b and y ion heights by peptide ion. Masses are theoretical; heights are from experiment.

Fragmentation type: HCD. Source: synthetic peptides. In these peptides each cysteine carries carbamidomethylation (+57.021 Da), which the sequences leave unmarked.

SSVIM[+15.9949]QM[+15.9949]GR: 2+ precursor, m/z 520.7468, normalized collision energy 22
```
175.071 <10> "b2"
175.119 <3> "y1"
232.140 <12> "y2"
274.140 <45> "b3"
327.639 <6> "y5++"
379.176 <12> "y3"
384.181 <61> "y6++"
387.224 <27> "b4"
433.715 <88> "y7++"
477.231 <12> "y8++"
507.234 <42> "y4"
534.259 <13> "b5"
654.270 <100> "y5"
662.318 <4> "b6"
767.354 <88> "y6"
809.353 <7> "b7"
866.422 <13> "y7"
```

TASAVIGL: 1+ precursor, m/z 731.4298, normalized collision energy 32
```
173.092 <21> "b2"
189.123 <5> "y2"
260.124 <22> "b3"
302.207 <12> "y3"
331.161 <100> "b4"
401.276 <4> "y4"
430.230 <94> "b5"
543.314 <9> "b6"
600.335 <5> "b7"
```

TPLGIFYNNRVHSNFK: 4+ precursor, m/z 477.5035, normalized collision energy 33
```
147.113 <47> "y1"
199.108 <24> "b2"
294.181 <25> "y2"
312.192 <7> "b3"
369.213 <18> "b4"
408.224 <12> "y3"
426.883 <4> "y10+++"
444.246 <10> "y7++"
475.906 <15> "y11+++"
482.297 <18> "b5"
495.256 <28> "y4"
501.267 <17> "y8++"
532.607 <6> "y13+++"
558.289 <62> "y9++"
570.302 <4> "y14+++"
602.653 <5> "y15+++"
629.366 <6> "b6"
632.315 <13> "y5"
639.821 <78> "y10++"
713.355 <100> "y11++"
731.383 <3> "y6"
769.897 <11> "y12++"
798.408 <47> "y13++"
854.950 <9> "y14++"
```

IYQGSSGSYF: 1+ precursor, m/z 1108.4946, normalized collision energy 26
```
277.155 <15> "b2"
329.150 <25> "y2"
405.213 <33> "b3"
416.182 <7> "y3"
462.235 <25> "b4"
473.203 <5> "y4"
549.267 <28> "b5"
560.235 <22> "y5"
636.299 <21> "b6"
647.267 <24> "y6"
693.320 <24> "b7"
704.289 <75> "y7"
780.352 <59> "b8"
832.347 <100> "y8"
943.416 <50> "b9"
995.411 <21> "y9"
```

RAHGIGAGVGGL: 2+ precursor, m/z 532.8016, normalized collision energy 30
```
132.102 <26> "y1"
189.123 <19> "y2"
228.146 <3> "b2"
246.145 <24> "y3"
296.669 <7> "b6++"
332.188 <11> "b7++"
345.213 <6> "y4"
360.699 <100> "b8++"
365.204 <11> "b3"
402.235 <6> "y5"
410.233 <30> "b9++"
422.226 <6> "b4"
438.744 <54> "b10++"
467.254 <37> "b11++"
473.272 <2> "y6"
530.293 <7> "y7"
535.310 <20> "b5"
592.331 <8> "b6"
663.369 <17> "b7"
700.399 <3> "y9"
720.390 <51> "b8"
819.458 <34> "b9"
837.458 <3> "y10"
876.480 <14> "b10"
933.501 <12> "b11"
```

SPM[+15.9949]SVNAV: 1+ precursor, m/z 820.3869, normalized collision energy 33
```
185.092 <25> "b2"
303.166 <15> "y3"
332.127 <83> "b3"
419.159 <100> "b4"
518.228 <28> "b5"
632.271 <42> "b6"
703.308 <32> "b7"
733.355 <9> "y7"
```